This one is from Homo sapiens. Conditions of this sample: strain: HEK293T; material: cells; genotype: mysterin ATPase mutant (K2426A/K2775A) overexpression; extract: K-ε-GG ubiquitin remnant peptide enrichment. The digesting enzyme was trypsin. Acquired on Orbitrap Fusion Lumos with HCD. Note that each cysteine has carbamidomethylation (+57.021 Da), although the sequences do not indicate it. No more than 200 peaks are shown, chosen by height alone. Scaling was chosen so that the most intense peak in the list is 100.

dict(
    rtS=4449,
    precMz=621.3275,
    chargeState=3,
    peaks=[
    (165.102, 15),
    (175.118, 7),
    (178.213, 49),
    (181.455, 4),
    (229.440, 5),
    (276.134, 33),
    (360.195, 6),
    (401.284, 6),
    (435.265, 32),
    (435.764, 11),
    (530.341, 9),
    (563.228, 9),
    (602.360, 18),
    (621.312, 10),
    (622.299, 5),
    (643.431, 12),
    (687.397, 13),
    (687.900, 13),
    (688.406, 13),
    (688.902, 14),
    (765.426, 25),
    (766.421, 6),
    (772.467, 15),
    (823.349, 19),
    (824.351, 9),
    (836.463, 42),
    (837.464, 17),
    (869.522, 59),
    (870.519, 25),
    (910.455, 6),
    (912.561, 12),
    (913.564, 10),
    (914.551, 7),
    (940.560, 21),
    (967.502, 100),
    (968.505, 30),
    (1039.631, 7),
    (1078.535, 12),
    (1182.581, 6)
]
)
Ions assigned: 175.118 = y1 +R; 530.341 = y3 +LK(gg); 643.431 = y4 +L; 772.467 = y5 +E; 869.522 = y6 +P; 435.265 = y6++; 940.560 = y7 +A; 1039.631 = y8 +V; 563.228 = b5; 823.349 = b7 +PY; 360.195 = PYV internal; 435.764 = y6++ isotope; 824.351 = b7 isotope; 870.519 = y6 isotope
Top hit: MCGTLPYVAPELLK(gg)R
Assignment confidence: almost certain
Other contenders: nothing close
Modified residues: a diglycine remnant of ubiquitin on K14 | Monoisotopic mass: 1860.9590 Da | Bonds covered: 8 of 14 | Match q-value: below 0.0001 | Taxon: Homo sapiens | Measured neutral mass: 1860.961 Da | Residues the ladder does not order: M1-L5, P6-Y7, L13-K14